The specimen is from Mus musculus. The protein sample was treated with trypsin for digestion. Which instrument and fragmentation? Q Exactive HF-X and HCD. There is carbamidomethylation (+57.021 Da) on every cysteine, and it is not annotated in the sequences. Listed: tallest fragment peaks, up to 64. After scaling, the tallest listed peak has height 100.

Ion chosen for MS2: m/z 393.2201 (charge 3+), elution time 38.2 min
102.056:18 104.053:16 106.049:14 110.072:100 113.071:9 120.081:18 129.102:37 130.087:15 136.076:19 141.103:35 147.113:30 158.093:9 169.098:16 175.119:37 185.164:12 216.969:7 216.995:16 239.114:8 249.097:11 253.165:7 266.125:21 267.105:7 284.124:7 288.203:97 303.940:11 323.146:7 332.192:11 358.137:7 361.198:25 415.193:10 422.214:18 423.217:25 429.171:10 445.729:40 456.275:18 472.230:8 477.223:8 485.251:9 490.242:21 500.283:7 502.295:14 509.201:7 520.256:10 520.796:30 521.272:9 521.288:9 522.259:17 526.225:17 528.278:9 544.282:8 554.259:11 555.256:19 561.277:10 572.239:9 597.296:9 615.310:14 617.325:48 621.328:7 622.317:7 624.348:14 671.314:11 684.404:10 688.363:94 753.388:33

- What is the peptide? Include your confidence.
  HEARPLADLR, 99%

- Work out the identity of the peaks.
  102.06 -> E immonium | 110.07 -> H immonium | 158.09 -> y1-NH3 | 175.12 -> y1 | 239.11 -> a2 | 249.10 -> b2-H2O | 267.11 -> b2 | 288.20 -> y2 | 445.73 -> b8++ | 456.28 -> y8++ | 477.22 -> b4-NH3 | 520.80 -> y9++ | 684.40 -> y6

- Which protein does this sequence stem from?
  Protein PML (Pml, Q60953), residues 166 to 175.

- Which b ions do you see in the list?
  b2 and b8.

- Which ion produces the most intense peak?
  Ion: H immonium. m/z: 110.072. Corresponds to the immonium ion of histidine.